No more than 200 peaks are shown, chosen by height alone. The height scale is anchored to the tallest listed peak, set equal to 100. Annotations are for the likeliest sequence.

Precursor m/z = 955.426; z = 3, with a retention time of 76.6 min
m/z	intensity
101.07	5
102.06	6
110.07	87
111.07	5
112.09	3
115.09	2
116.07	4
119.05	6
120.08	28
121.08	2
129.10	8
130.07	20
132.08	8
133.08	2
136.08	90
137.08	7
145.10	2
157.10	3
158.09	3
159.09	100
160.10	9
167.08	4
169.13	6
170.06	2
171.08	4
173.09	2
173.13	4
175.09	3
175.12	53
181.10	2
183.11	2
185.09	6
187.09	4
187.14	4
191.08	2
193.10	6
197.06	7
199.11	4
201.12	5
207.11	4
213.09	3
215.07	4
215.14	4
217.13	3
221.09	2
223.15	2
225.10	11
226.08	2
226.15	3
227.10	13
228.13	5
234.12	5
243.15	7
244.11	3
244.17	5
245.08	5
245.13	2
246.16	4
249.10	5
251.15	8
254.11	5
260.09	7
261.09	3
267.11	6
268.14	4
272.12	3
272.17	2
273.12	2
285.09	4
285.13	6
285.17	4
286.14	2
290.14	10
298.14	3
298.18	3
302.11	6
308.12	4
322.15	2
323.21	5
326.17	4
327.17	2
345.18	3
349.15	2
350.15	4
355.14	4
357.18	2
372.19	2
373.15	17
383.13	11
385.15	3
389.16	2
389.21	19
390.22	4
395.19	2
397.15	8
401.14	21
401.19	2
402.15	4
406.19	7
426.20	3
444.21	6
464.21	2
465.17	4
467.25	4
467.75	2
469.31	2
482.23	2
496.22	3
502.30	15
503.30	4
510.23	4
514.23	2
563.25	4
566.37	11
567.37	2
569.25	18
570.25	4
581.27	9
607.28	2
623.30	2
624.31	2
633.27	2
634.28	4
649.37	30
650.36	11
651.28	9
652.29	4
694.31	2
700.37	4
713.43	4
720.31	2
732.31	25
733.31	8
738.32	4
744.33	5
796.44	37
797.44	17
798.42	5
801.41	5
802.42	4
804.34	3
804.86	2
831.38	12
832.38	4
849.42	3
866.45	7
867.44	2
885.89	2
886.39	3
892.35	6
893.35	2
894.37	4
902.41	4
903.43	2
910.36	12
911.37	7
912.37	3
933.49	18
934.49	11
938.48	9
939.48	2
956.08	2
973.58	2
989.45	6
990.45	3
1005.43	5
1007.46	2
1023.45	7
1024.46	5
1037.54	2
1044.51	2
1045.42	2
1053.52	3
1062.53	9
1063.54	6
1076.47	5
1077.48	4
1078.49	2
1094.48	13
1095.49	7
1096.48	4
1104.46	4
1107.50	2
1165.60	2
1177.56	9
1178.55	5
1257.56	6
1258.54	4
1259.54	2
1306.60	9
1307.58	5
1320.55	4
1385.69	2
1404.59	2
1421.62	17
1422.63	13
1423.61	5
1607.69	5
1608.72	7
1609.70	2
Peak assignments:
y(1) +R 175.12
y(2) +D 290.14
y(3) +V 389.21
y(4) +I 502.30
y(5) +F 649.37
y(6) +F 796.44
y(7) +H 933.49
y(7)^2+ 467.25
y(8) +E 1062.53
y(9) +D 1177.56
y(10) +E 1306.60
y(11) +D 1421.62
y(12) +W 1607.69
y(13)^2+ +Y 885.89
y(18)^2+ 1107.50
b(2) +(ac)-DG 215.07
b(3) +W 401.14
b(4) +L 514.23
b(5) +H 651.28
b(6) +S 738.32
b(8) +GD 910.36
b(9) +I 1023.45
b(10) +A 1094.48
b(11) +Y 1257.56
y(1)-NH3 158.09
y(2)-NH3 273.12
y(3)-NH3 372.19
y(8)-H2O 1044.51
y(11)-NH3 1404.59
b(2)-H2O 197.06
b(3)-H2O 383.13
b(4)-H2O 496.22
b(5)-H2O 633.27
b(6)-H2O 720.31
b(7)-H2O^2+ 389.16
b(8)-H2O 892.35
b(9)-H2O 1005.43
b(10)-H2O 1076.47
a(3) 373.15
a(5) 623.30
internal-LH-CO 223.15
internal-HS 225.10
internal-GW 244.11
internal-DE 245.08
internal-EH-H2O 249.10
internal-LH 251.15
internal-SGD 260.09
internal-EH 267.11
internal-HF 285.13
internal-GDI 286.14
internal-WD 302.11
internal-YW-CO 322.15
internal-YW 350.15
internal-HSGD 397.15
internal-YWD 465.17
imm E 102.06
imm H 110.07
imm R-NH3 112.09
imm F 120.08
imm Y 136.08
imm W 159.09
imm H M+1 111.07
imm F M+1 121.08
imm Y M+1 137.08
imm W M+1 160.10
y(3) M+1 390.22
b(3) M+1 402.15
y(7)^2+ M+1 467.75
y(4) M+1 503.30
y(5) M+1 650.36
b(5) M+1 652.29
y(6) M+1 797.44
y(13)^2+ M+1 886.39
b(8)-H2O M+1 893.35
b(8) M+1 911.37
b(8) M+2 912.37
y(7) M+1 934.49
b(9) M+1 1024.46
y(8) M+1 1063.54
b(10)-H2O M+1 1077.48
b(10)-H2O M+2 1078.49
b(10) M+1 1095.49
y(11) M+1 1422.63
Top hit: (ac)-DGWLHSGDIAYWDEDEHFFIVDR
P(correct): 40%
Competing matches: (ac)-DGWLHSGDLAYWDEDEHFFIVDR - 40%
Mass alone cannot separate the I and L versions.
Precursor neutral mass: 2863.256 Da

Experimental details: Digestion was done with trypsin. Mass spectrometer Q Exactive, fragmentation HCD.